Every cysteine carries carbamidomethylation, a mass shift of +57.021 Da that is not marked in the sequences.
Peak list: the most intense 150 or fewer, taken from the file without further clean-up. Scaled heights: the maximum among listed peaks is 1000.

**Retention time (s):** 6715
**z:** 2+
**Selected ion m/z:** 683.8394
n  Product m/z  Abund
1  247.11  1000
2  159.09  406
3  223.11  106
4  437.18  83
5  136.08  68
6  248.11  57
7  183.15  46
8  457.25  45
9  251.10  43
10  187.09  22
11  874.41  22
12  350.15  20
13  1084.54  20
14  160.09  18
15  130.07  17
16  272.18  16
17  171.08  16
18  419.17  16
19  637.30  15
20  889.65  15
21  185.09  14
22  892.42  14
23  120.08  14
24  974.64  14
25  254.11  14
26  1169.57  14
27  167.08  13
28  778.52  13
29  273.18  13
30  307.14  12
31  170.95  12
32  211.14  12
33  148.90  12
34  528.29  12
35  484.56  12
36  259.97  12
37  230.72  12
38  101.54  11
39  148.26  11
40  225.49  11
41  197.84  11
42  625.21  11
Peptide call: SYWLSTTAPIPM
Certainty: very strong, 99%
Mods: none | Matched intensity: 84% | Cleavages seen: 6 of 11 | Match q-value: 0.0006 | Order not shown by the fragments: S1-Y2, L4-S5, P9-I10, P11-M12
Assignments: 247.11 is y2 +PM, 457.25 is y4 +PI, 528.29 is y5 +A, 251.10 is b2 +SY, 437.18 is b3 +W, 637.30 is b5 +LS, 419.17 is b3-H2O, 892.42 is b8-H2O, 223.11 is a2, 183.15 is internal PI-CO, 211.14 is internal PI, 350.15 is internal YW, 136.08 is imm(Y), 159.09 is imm(W), 160.09 is imm(W) iso1, 248.11 is y2 iso1

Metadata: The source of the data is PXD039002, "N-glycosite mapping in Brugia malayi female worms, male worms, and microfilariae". Sample: Brugia malayi. Sample details: material: whole worms; time: adult female; treatment: PNGase F deglycosylation in 18O water; extract: total tryptic peptides (no enrichment). Proteins were digested with trypsin. MS/MS on Q Exactive, fragmentation by HCD.